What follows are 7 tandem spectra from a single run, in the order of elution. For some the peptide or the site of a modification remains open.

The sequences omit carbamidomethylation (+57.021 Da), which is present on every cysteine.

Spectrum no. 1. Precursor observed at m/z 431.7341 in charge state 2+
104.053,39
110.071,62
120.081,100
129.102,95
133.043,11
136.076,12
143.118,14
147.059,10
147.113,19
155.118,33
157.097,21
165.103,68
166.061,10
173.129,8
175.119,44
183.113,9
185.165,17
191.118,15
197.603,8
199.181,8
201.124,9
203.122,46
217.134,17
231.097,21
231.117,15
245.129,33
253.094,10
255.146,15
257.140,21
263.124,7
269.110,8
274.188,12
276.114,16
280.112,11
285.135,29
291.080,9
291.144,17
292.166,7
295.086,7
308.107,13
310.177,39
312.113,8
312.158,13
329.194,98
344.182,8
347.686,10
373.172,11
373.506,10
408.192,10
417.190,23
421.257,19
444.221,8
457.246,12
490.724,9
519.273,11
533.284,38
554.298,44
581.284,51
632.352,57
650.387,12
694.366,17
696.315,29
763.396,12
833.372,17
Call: VMVGGFPR
Confidence in the match: very strong, 99%
Next best: none
Fragment ions:
y(1)	175.119
y(5)	533.284
y(6)	632.352
y(7)	763.396
b(2)	231.117
y(2)-NH3	255.146
a(2)	203.122
immonium M	104.053
immonium F	120.081

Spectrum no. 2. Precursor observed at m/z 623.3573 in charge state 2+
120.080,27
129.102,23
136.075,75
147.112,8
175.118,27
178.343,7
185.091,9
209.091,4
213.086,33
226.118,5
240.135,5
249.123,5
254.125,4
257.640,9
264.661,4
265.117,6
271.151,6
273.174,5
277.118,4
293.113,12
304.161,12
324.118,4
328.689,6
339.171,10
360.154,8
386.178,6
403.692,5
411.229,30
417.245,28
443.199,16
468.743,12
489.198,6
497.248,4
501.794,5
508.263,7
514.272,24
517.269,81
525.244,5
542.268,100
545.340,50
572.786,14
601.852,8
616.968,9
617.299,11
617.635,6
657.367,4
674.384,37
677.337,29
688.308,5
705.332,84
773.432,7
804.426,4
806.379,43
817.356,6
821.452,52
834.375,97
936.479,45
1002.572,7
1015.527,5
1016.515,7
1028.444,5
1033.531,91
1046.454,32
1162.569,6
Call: no reliable match

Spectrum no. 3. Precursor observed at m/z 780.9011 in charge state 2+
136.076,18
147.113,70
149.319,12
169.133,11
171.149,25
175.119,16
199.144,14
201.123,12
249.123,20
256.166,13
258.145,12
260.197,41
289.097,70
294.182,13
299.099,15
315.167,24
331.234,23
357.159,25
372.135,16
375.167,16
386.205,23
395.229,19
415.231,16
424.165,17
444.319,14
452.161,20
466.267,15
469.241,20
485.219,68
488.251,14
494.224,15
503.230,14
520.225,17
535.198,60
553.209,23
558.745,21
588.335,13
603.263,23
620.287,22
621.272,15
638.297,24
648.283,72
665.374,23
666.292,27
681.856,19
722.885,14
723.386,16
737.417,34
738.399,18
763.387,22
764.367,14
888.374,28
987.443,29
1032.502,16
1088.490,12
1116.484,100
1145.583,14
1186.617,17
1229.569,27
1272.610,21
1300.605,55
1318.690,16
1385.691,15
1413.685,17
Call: DDATREEAVELALK isolated at M+1
Confidence in the match: very strong, 99%
Next best: none
Fragment ions:
y(1)	147.113
y(2)	260.197
y(3)	331.234
y(4)	444.319
y(12) 2+	665.374
y(13) 2+	722.885
b(8)	888.374
b(9)	987.443
b(9) 2+	494.224
b(10)	1116.484
b(10) 2+	558.745
b(11)	1229.569
b(12)	1300.605
b(13)	1413.685
b(9)-H2O 2+	485.219
a(10)	1088.490
a(12)	1272.610
a(13)	1385.691
y(13) 2+ isotope	723.386

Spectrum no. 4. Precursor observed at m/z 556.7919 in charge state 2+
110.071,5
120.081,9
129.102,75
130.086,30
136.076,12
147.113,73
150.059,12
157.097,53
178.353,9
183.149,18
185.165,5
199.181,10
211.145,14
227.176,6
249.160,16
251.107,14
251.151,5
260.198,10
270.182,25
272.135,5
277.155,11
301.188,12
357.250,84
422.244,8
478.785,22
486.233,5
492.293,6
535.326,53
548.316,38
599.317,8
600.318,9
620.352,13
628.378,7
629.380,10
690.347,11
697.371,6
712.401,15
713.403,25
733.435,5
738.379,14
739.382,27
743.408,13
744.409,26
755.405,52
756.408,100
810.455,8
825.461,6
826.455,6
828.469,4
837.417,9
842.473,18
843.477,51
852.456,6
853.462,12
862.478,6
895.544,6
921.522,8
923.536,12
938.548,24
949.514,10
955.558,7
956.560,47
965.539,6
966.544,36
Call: HILQQLETM
Confidence in the match: strong, 85%
Next best: none
Fragment ions:
y(1)	150.059
y(2)	251.107
b(2)	251.151
b(4)	492.293
b(5)	620.352
b(6)	733.435
b(7)	862.478
immonium H	110.071

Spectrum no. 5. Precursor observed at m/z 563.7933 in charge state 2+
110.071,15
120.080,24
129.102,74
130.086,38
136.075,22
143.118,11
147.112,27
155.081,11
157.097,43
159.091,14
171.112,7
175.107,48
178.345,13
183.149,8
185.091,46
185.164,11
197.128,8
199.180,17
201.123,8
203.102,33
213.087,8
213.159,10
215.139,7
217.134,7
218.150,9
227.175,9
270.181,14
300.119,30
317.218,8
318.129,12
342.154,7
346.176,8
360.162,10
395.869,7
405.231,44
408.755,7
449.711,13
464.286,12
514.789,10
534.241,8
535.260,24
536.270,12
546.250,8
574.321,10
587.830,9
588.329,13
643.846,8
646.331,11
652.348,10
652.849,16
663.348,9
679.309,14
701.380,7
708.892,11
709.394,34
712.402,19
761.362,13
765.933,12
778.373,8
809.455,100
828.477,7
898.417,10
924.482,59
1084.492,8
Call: TTDPFTFAVK
Confidence in the match: very strong, 98%
Next best: none
Fragment ions:
y(1)	147.112
y(3)	317.218
y(4)	464.286
y(6)	712.402
y(7)	809.455
y(7) 2+	405.231
y(8)	924.482
b(2)	203.102
b(3)	318.129
y(1)-H2O	129.102
y(1)-NH3	130.086
b(2)-H2O	185.091
b(3)-H2O	300.119
a(2)	175.107
internal-AV-CO	143.118
internal-AV	171.112
internal-DP	213.087
internal-PFT	346.176
internal-PFTFAV	663.348
immonium F	120.080

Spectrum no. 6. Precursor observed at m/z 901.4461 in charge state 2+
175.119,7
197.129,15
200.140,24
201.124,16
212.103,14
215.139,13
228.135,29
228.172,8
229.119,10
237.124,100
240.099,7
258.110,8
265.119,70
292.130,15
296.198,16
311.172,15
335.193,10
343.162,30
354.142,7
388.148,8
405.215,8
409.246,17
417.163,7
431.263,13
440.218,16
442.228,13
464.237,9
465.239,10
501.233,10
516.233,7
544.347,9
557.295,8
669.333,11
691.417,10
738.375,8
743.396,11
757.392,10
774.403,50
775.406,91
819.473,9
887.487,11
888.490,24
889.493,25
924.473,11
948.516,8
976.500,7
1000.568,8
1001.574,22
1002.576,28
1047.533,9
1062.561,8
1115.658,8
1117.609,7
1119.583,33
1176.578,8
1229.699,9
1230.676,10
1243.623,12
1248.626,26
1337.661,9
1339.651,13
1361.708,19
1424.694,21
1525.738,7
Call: TYISGDQLSVDDVKVY
Confidence in the match: moderate, 80%
Next best: none
Fragment ions:
y(3)	409.246
y(6)	738.375
y(8)	924.473
y(12)	1337.661
y(12) 2+	669.333
y(13)	1424.694
b(2)	265.119
b(4)	465.239
a(2)	237.124
internal-SGDQ	388.148
internal-SVDD	417.163

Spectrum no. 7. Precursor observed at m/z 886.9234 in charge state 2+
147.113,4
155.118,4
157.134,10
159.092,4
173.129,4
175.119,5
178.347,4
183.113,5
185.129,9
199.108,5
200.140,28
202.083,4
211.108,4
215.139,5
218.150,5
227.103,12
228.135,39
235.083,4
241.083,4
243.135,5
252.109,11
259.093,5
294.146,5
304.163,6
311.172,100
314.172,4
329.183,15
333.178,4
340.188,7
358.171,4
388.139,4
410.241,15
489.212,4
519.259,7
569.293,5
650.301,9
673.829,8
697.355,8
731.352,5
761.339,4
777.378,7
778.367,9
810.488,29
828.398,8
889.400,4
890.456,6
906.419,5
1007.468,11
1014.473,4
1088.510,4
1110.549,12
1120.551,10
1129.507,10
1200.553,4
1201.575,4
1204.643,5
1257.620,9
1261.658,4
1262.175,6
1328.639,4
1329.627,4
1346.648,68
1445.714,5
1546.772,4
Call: ALEEEIEDIGGHLNAY
Confidence in the match: weak, 50%
Next best: none
Fragment ions:
y(7)	731.352
y(10)	1088.510
y(11)	1201.575
b(2)	185.129
b(3)	314.172
a(2)	157.134

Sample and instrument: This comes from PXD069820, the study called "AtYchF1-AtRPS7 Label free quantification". Taxonomy: Arabidopsis thaliana. Recorded for this sample: material: whole seedlings; time: 11 days old. The digest was prepared with trypsin. Measured on Orbitrap Fusion Lumos (HCD).